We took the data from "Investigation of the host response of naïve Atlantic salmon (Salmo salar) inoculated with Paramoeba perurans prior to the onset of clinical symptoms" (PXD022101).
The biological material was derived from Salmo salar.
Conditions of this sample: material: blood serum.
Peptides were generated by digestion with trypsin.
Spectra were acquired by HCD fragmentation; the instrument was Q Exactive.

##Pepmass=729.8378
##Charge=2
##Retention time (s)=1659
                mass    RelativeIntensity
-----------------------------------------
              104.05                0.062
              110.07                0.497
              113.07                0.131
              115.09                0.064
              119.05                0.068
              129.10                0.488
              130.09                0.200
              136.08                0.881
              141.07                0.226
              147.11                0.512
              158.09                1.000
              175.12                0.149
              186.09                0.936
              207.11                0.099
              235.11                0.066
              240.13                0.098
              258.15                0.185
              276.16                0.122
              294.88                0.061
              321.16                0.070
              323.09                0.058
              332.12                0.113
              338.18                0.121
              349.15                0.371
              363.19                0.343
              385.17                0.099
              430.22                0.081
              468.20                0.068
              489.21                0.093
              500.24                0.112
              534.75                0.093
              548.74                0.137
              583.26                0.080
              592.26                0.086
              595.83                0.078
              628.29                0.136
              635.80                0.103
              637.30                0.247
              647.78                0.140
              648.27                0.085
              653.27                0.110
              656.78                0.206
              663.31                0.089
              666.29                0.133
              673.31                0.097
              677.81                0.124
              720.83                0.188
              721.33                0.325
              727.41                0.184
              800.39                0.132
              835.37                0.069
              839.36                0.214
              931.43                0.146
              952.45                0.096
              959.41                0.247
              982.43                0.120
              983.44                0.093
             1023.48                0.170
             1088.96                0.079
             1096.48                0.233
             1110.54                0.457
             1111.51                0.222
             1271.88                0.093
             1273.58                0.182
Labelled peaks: nothing assigned
Candidate: unidentified
Precursor neutral mass: 1457.661 Da